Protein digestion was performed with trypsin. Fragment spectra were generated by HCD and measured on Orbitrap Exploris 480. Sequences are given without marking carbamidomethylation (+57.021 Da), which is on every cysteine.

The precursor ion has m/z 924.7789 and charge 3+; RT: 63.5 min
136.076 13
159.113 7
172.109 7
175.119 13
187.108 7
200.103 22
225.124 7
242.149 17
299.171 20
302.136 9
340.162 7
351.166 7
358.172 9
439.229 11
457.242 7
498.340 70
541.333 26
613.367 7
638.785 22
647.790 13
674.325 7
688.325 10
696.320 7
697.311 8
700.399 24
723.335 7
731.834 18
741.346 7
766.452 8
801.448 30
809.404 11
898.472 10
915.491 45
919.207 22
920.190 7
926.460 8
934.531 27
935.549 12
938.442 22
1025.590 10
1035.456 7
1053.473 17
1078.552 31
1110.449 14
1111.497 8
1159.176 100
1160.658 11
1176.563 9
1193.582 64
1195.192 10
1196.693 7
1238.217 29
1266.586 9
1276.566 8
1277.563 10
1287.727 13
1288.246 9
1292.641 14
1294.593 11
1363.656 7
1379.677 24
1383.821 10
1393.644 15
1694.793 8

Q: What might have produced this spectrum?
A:
1. IQGMEHLEN[Deamidated]GPSVSVDYNTSDPLIR | confident, 99%

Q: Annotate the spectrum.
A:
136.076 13 immonium Y
159.113 7 SV-CO internal
172.109 7 unknown
175.119 13 y1
187.108 7 SV internal
200.103 22 unknown
225.124 7 b2-NH3
242.149 17 b2
299.171 20 b3
302.136 9 SVD internal
340.162 7 unknown
351.166 7 unknown
358.172 9 unknown
439.229 11 unknown
457.242 7 unknown
498.340 70 y4
541.333 26 unknown
613.367 7 y5
638.785 22 b12-H2O²⁺
647.790 13 b12²⁺
674.325 7 unknown
688.325 10 b13-H2O²⁺
696.320 7 b6
697.311 8 unknown
700.399 24 y6
723.335 7 unknown
731.834 18 b14-H2O²⁺
741.346 7 unknown
766.452 8 unknown
801.448 30 y7
809.404 11 b7
898.472 10 y8-NH3
915.491 45 y8
919.207 22 unknown
920.190 7 unknown
926.460 8 unknown
934.531 27 unknown
935.549 12 unknown
938.442 22 b8
1025.590 10 unknown
1035.456 7 b9-H2O
1053.473 17 b9
1078.552 31 y9
1110.449 14 unknown
1111.497 8 unknown
1159.176 100 unknown
1160.658 11 unknown
1176.563 9 y10-NH3
1193.582 64 y10
1195.192 10 unknown
1196.693 7 unknown
1238.217 29 unknown
1266.586 9 unknown
1276.566 8 b12-H2O
1277.563 10 b12-NH3
1287.727 13 unknown
1288.246 9 unknown
1292.641 14 y11
1294.593 11 unknown
1363.656 7 unknown
1379.677 24 y12
1383.821 10 unknown
1393.644 15 b13
1694.793 8 unknown

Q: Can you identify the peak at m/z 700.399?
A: m/z 700.399 is assigned as y6, that is, the last 6 residues (SDPLIR), charge 1+.

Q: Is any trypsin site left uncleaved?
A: None.

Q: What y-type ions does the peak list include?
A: y1, y4, y5, y6, y7, y8, y9, y10, y11 and y12.